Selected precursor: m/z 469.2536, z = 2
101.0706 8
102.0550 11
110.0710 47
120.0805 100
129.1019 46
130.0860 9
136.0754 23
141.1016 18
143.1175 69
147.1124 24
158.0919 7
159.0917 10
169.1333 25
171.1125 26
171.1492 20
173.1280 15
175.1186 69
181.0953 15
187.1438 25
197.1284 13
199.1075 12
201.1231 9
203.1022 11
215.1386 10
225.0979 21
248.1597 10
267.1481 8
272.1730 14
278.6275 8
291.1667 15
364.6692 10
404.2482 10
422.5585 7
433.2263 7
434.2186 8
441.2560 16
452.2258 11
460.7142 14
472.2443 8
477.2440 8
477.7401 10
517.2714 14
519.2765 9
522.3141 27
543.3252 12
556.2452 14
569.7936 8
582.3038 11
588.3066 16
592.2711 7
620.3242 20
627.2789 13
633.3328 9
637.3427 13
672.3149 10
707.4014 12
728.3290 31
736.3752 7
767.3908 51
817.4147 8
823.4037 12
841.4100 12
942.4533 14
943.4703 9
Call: AVFTDLGSK (secure, 99%)
Modified residues: none | Mass error: +1.1 ppm | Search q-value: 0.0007 | Protein match: Dedicator of cytokinesis protein 1 isoform X2 (LOC100773370, A0A9J7JM03) | Protein positions: 280-288 | Organism: Cricetulus griseus | Measured neutral mass: 936.493 Da | Order not fixed by the main ion series: A1-V2, G7-S8
Labelled peaks:
101.0706 8 ?
102.0550 11 ?
110.0710 47 ?
120.0805 100 imm F
129.1019 46 y1-H2O
130.0860 9 y1-NH3
136.0754 23 ?
141.1016 18 ?
143.1175 69 a2
147.1124 24 y1
158.0919 7 ?
159.0917 10 ?
169.1333 25 ?
171.1125 26 b2
171.1492 20 ?
173.1280 15 ?
175.1186 69 ?
181.0953 15 ?
187.1438 25 ?
197.1284 13 ?
199.1075 12 ?
201.1231 9 ?
203.1022 11 ?
215.1386 10 ?
225.0979 21 ?
248.1597 10 ?
267.1481 8 ?
272.1730 14 ?
278.6275 8 ?
291.1667 15 y3
364.6692 10 ?
404.2482 10 y4
422.5585 7 ?
433.2263 7 ?
434.2186 8 ?
441.2560 16 ?
452.2258 11 ?
460.7142 14 ?
472.2443 8 ?
477.2440 8 ?
477.7401 10 ?
517.2714 14 ?
519.2765 9 y5
522.3141 27 ?
543.3252 12 ?
556.2452 14 ?
569.7936 8 ?
582.3038 11 ?
588.3066 16 ?
592.2711 7 ?
620.3242 20 y6
627.2789 13 ?
633.3328 9 ?
637.3427 13 ?
672.3149 10 ?
707.4014 12 ?
728.3290 31 ?
736.3752 7 ?
767.3908 51 y7
817.4147 8 ?
823.4037 12 ?
841.4100 12 ?
942.4533 14 ?
943.4703 9 ?

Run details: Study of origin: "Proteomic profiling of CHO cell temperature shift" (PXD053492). The biological material was derived from Cricetulus griseus. The study asks how lowering culture temperature changes the proteome of a monoclonal antibody-producing CHO-K1 cell line. Shake-flask cultures were grown at 37 °C, and after 48 h some flasks were shifted to 31 °C while the others stayed at 37 °C. Cells were sampled for label-free LC-MS/MS proteomics. Experimental condition: strain: CHO-K1 (monoclonal antibody producing); material: cells; medium: SFM-II; treatment: 37 °C (no shift). Proteins were proteolysed with trypsin. Fragment spectra were generated by HCD and measured on Orbitrap Eclipse.